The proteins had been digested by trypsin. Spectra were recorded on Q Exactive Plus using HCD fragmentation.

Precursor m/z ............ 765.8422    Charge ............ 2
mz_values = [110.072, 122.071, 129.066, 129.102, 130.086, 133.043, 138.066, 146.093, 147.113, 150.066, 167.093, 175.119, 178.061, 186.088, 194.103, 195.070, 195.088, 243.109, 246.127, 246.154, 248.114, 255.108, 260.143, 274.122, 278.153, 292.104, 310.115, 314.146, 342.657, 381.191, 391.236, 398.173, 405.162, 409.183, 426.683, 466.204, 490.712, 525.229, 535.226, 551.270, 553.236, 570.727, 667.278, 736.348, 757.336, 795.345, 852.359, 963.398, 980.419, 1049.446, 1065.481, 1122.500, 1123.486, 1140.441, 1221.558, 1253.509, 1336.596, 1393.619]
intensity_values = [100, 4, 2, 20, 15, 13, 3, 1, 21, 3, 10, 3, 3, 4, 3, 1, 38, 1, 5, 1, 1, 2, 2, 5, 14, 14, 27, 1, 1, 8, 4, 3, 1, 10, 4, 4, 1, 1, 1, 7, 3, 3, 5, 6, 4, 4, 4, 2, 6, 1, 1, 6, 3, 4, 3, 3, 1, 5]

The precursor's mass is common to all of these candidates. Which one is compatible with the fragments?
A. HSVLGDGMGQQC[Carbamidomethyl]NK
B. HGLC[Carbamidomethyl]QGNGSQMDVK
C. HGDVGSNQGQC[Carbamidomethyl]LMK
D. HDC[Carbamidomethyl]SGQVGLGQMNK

Answer: C, HGDVGSNQGQC[Carbamidomethyl]LMK. Number of matched b and y ions: 2 for A, 4 for B, 23 for C and 2 for D.

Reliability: confident
Assignments:
immonium H: 110.07
y1-H2O: 129.10
y1-NH3: 130.09
immonium C(cam): 133.04
y1: 147.11
a2: 167.09
int QG: 186.09
b2: 195.09
int NQ: 243.11
int C[Carbamidomethyl]L-CO: 246.13
y2-H2O: 260.14
int C[Carbamidomethyl]L: 274.12
y2: 278.15
b3-H2O: 292.10
b3: 310.12
int QGQ: 314.15
a4: 381.19
y3: 391.24
b8++: 398.17
int C[Carbamidomethyl]LM: 405.16
b4: 409.18
b9++: 426.68
b5: 466.20
b10++: 490.71
b6-H2O: 535.23
y4: 551.27
b6: 553.24
b11++: 570.73
b7: 667.28
y6: 736.35
prec-NH3++: 757.34
b8: 795.35
b9: 852.36
b10-NH3: 963.40
b10: 980.42
y9: 1065.48
y10: 1122.50
b11: 1140.44
y12: 1336.60
y13: 1393.62